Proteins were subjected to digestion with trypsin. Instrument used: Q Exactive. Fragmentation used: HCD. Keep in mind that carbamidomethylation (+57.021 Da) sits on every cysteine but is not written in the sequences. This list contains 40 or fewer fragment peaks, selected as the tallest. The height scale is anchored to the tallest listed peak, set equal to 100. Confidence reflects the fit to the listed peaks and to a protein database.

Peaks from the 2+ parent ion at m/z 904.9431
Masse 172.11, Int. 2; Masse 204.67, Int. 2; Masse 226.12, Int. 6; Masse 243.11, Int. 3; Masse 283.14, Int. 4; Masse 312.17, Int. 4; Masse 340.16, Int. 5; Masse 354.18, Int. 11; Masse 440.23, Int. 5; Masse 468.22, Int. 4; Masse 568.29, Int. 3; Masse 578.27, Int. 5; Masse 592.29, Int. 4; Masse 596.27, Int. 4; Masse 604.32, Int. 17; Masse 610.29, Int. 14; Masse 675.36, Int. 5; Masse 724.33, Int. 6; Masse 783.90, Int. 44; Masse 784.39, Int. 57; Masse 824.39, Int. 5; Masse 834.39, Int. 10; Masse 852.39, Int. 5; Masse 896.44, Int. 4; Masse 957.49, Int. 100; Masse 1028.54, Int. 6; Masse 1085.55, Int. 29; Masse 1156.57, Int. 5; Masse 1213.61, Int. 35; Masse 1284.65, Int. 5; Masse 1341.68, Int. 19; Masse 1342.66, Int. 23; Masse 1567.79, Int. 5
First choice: GGGAPGAGAGAGAPGGAAPAGGFR
Confidence in the match: good
Modified residues: none | Molecular formula: C76H117N27O25 | Mass error: +0.1 ppm | Intensity explained: 88% | Backbone bonds with an ion: 11 of 23 | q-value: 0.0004 | Neutral mass: 1807.872 Da | Order taken from the database: G1-A4, G6-A7, P14-A17, P19-R24
Annotation:
Masse 172.11, Int. 2 [?]; Masse 204.67, Int. 2 [?]; Masse 226.12, Int. 6 [GAP internal]; Masse 243.11, Int. 3 [b4]; Masse 283.14, Int. 4 [GGAP internal]; Masse 312.17, Int. 4 [a5]; Masse 340.16, Int. 5 [b5]; Masse 354.18, Int. 11 [PGAGA internal]; Masse 440.23, Int. 5 [a7]; Masse 468.22, Int. 4 [b7]; Masse 568.29, Int. 3 [a9]; Masse 578.27, Int. 5 [b9-H2O]; Masse 592.29, Int. 4 [?]; Masse 596.27, Int. 4 [b9]; Masse 604.32, Int. 17 [y6]; Masse 610.29, Int. 14 [?]; Masse 675.36, Int. 5 [y7]; Masse 724.33, Int. 6 [b11]; Masse 783.90, Int. 44 [y20 2+]; Masse 784.39, Int. 57 [y20 2+ iso1]; Masse 824.39, Int. 5 [?]; Masse 834.39, Int. 10 [b13-H2O]; Masse 852.39, Int. 5 [b13]; Masse 896.44, Int. 4 [p-NH3 2+]; Masse 957.49, Int. 100 [y11]; Masse 1028.54, Int. 6 [y12]; Masse 1085.55, Int. 29 [y13]; Masse 1156.57, Int. 5 [y14]; Masse 1213.61, Int. 35 [y15]; Masse 1284.65, Int. 5 [y16]; Masse 1341.68, Int. 19 [y17]; Masse 1342.66, Int. 23 [?]; Masse 1567.79, Int. 5 [?]